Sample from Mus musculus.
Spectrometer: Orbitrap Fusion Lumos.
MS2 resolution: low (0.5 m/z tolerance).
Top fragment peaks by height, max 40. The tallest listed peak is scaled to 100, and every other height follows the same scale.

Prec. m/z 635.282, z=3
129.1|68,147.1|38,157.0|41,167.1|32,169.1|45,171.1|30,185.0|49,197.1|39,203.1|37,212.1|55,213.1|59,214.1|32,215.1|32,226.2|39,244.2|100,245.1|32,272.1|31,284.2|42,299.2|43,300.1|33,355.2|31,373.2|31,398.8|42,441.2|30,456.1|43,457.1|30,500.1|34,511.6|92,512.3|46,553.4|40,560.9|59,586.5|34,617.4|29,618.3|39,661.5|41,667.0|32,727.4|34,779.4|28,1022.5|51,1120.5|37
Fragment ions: 147.1 is y1 +K; 244.2 is y2 +P; 373.2 is y3 +E; 727.4 is y6 +PKE; 1120.5 is y9 +PES[Phospho]; 560.9 is y9^2+; 618.3 is y10^2+ +D; 667.0 is y11^2+ +P; 441.2 is b9^2+; 129.1 is y1-H2O; 226.2 is y2-H2O; 512.3 is y8^2+ or y13^3+
Proposed sequence: VSSPNSPDPES[Phospho]PKEEPK, confident, 99%
PTMs: phosphorylation on S11
Theoretical neutral mass: 1902.8248 Da
Share of listed intensity explained: 33%
Backbone bonds with an ion: 8 of 16
Protein match: FH2 domain-containing protein 1 (Fhdc1, Q3ULZ2)
Organism: Mus musculus
Measured neutral mass: 1902.824 Da
Order not fixed by the main ion series: V1-S6, E10-S11, P12-E14